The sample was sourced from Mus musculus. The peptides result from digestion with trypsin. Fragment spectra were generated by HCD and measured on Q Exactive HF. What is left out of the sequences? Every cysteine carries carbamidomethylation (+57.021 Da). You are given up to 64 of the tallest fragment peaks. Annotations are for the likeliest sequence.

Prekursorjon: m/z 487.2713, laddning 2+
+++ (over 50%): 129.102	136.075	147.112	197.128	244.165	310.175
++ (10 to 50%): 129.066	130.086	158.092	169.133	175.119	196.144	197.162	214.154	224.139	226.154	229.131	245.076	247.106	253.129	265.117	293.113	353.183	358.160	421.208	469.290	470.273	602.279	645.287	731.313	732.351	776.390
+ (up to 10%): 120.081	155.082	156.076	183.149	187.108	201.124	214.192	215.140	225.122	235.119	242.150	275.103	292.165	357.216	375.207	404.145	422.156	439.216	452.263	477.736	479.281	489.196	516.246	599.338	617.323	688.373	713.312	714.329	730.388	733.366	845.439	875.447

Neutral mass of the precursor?
Using (m/z − 1.00728) × 2, the mass is 972.528 Da.

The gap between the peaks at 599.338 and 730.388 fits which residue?
A residue mass of 131.040, that of methionine (M), matches the observed gap of 131.050.

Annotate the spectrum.
y1 147.112, y2 244.165, y3 375.207, y5 617.323, y6 732.351, y7 845.439, b3 357.216, b5 599.338, b6 730.388, y1-H2O 129.102, y1-NH3 130.086, y2-H2O 226.154, b4-NH3^2+ 235.119, a2 214.192, internal IN(+0.98)E 358.160, internal N(+0.98)ELM 489.196

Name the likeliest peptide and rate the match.
* KIN(+0.98)ELMPK, probability 99%

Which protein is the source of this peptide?
Mesencephalic astrocyte-derived neurotrophic factor (Manf, Q9CXI5), residues 160 to 167.